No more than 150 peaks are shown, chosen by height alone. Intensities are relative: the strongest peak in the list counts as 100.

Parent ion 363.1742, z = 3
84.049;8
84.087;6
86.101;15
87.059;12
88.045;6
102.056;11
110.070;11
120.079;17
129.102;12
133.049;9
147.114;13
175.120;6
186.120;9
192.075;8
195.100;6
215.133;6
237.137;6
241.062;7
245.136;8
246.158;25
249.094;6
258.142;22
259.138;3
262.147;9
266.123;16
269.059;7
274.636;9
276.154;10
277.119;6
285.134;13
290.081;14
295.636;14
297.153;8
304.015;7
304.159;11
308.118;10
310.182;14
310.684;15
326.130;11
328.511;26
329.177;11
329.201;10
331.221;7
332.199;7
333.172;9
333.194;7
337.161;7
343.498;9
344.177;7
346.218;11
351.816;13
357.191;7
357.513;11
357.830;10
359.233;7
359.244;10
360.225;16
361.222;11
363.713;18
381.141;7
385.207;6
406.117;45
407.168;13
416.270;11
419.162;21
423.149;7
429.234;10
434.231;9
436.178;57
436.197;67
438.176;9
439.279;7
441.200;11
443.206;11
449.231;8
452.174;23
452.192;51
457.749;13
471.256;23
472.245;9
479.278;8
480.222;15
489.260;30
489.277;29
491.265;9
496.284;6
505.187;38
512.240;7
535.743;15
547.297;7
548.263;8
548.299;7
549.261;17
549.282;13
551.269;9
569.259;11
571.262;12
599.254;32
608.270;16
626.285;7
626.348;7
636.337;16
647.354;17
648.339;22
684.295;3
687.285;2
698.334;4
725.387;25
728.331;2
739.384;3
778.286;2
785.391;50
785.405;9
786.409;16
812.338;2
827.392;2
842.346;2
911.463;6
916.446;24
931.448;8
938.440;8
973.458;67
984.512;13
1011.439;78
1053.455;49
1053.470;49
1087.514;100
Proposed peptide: [Carbamidomethyl]-AHADFENVK [long shot]; or AH[Carbamidomethyl]ADFENVK [long shot]
Precursor neutral mass: 1086.501 Da
Explained peaks, assuming the first: prec = 1087.51 | b4 = 452.19 | b5 = 599.25 | y4 = 489.26 | y4-H2O = 471.26 | Imm-F = 120.08 | b2 = 266.12 | y3 = 360.23 | y5 = 636.34 | y8++ = 480.22 | y1 = 147.11 | a5 = 571.26 | y1-H2O = 129.10 | Imm-H = 110.07 | Imm-E = 102.06 | y4-NH3 = 472.25 | y4++ = 245.14 | b3 = 337.16 | b7 = 842.35

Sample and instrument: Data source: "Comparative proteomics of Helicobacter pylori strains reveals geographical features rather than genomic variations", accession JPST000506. Recorded for this sample: organism: Helicobacter pylori. The sample was digested using trypsin.